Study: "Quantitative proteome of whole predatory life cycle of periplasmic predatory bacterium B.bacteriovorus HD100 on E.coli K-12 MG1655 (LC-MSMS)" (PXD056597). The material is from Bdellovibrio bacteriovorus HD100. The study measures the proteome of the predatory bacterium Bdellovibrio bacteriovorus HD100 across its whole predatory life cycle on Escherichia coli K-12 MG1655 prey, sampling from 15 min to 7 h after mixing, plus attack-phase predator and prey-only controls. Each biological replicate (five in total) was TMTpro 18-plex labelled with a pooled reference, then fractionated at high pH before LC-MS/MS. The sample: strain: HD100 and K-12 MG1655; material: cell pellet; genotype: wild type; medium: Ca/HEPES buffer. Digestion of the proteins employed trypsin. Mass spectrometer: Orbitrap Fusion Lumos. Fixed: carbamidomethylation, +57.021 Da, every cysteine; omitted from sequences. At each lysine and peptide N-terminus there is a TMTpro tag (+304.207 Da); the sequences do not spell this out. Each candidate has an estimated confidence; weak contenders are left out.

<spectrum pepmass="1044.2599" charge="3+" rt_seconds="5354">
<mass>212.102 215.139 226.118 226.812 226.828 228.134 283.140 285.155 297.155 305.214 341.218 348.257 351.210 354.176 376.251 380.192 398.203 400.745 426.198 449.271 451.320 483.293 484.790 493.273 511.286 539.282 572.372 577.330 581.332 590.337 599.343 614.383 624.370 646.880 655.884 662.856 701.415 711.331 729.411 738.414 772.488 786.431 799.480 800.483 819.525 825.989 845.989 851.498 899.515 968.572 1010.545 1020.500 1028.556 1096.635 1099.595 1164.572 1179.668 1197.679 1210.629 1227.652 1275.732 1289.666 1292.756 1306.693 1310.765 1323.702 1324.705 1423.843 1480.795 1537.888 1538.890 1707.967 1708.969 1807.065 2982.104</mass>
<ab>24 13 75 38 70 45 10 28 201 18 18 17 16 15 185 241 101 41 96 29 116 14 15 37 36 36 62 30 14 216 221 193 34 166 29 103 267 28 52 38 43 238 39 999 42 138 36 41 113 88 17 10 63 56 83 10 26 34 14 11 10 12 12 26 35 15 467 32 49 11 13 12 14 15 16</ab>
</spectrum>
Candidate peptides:
* APVEVPAQTLLNLGVPQAEIGDYK (firm)
Mods: only the fixed ones
Elemental formula: C130[13C]14H234N30[15N]4O42
Neutral mass: 3129.758 Da
Order taken from the database: P2-V3, P6-A7, G14-V15
Ion assignments: y1 +K 451.32; y2 +Y 614.38; y3 +D 729.41; y4 +G 786.43; y5 +I 899.52; y6 +E 1028.56; y7 +A 1099.60; y8 +Q 1227.65; y9 +P 1324.71; y9 2+ 662.86; y11 +GV 1480.80; b1 +A 376.25; b3 +PV 572.37; b4 +E 701.42; b5 +V 800.48; b7 +PA 968.57; b8 +Q 1096.64; b9 +T 1197.68; b10 +L 1310.77; b11 +L 1423.84; b12 +N 1537.89; b15 +LGV 1807.07; y6-H2O 1010.55; y8-NH3 1210.63; y9-H2O 1306.69; b9-H2O 1179.67; b10-H2O 1292.76; a1 348.26; a5 772.49; internal TL 215.14; internal PQ 226.12; internal LN 228.13; internal NLG 285.16; internal PAQ 297.16; internal LLN 341.22; internal PAQT 398.20; internal PQAE 426.20; internal PAQTL 511.29; internal PQAEI 539.28; internal PAQTLL 624.37; whole tag 305.21; b12 isotope 1538.89